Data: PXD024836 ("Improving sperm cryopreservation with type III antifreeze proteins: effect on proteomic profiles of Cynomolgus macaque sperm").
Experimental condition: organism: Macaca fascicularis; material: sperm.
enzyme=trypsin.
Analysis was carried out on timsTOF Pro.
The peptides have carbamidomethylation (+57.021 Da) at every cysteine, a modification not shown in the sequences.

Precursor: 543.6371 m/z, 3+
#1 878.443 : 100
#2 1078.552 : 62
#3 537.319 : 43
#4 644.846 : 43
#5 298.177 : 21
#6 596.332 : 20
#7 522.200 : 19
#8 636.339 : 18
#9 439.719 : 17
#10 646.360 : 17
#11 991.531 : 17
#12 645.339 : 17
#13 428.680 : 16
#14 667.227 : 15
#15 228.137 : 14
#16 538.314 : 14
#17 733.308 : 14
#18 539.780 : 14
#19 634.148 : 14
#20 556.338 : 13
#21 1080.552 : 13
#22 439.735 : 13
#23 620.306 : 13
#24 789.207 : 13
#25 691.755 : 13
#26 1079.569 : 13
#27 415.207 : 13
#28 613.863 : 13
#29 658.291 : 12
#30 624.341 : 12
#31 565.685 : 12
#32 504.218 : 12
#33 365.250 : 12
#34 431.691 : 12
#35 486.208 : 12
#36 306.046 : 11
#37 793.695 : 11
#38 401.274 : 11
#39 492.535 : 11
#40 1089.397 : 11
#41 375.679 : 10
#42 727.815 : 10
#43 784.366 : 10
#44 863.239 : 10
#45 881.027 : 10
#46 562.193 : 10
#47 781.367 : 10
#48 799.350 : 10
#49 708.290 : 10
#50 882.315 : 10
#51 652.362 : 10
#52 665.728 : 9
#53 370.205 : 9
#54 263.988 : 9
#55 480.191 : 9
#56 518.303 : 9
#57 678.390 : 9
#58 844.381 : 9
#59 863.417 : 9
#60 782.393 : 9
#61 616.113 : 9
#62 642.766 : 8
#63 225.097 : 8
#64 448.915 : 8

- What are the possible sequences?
  GGIIPISLPEDHRPK (firm)

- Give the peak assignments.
  b3 at 228.137, int. PIS at 298.177, y7^2 at 439.735, y4 at 537.319, y9^2 at 539.780, y10^2 at 596.332, y11-NH3^2 at 636.339, y11^2 at 644.846, y5 at 652.362, y7 at 878.443, y8 at 991.531, y9 at 1078.552

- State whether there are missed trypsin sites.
  Missed cleavages: none.

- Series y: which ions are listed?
  y4, y5, y7, y8, y9, y10 and y11.

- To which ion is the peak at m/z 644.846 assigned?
  Peak m/z 644.846 -> y11^2: the last 11 residues (PISLPEDHRPK), charge 2+.

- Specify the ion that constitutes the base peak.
  The ion y7 gives the peak at m/z 878.443; it corresponds to the last 7 residues (PEDHRPK), charge 1+.